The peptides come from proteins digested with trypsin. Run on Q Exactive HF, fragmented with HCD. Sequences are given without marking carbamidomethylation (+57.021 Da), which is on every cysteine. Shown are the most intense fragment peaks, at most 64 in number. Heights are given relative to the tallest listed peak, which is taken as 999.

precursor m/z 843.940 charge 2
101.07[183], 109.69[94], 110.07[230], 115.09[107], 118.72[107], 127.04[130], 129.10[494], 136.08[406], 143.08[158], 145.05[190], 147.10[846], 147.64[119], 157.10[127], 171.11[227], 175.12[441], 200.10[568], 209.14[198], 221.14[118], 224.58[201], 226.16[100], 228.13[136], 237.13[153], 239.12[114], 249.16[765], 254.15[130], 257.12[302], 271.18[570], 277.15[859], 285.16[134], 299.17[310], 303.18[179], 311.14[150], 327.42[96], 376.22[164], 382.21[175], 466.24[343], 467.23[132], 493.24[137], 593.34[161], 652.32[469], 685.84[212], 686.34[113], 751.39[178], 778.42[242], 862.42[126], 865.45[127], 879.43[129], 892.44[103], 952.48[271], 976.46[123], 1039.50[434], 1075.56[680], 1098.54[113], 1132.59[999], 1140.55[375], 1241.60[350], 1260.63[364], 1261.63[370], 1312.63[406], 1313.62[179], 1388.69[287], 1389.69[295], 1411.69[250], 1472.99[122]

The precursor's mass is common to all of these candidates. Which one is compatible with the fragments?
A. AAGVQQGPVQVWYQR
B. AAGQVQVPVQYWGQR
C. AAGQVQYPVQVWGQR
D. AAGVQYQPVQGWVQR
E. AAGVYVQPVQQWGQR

AAGVQQGPVQVWYQR, choice A. Matched b and y ions by option: 13 for A, 6 for B, 6 for C, 7 for D and 6 for E.

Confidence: 99%
Peak annotations: [(101.07, "imm Q"), (115.09, "a2+"), (136.08, "imm Y"), (143.08, "b2+"), (175.12, "y1+"), (200.10, "b3+"), (228.13, "int AGV"), (254.15, "int GPV"), (271.18, "a4+"), (299.17, "b4+"), (303.18, "y2+"), (382.21, "int QGPV"), (466.24, "y3+"), (652.32, "y4+"), (686.34, "y11-NH3++"), (751.39, "y5+"), (862.42, "y6-NH3+"), (879.43, "y6+"), (1075.56, "y8+"), (1132.59, "y9+"), (1260.63, "y10+"), (1261.63, "y10+ isotope"), (1388.69, "y11+"), (1389.69, "y11+ isotope")]
Looks chimeric with: YLVATTSSSGQAYIAR, 2+, precursor 844.44. Ions: b2+ 277.15, b3+ 376.22, y5+ 593.34, y7+ 778.42, y8+ 865.45, y9+ 952.48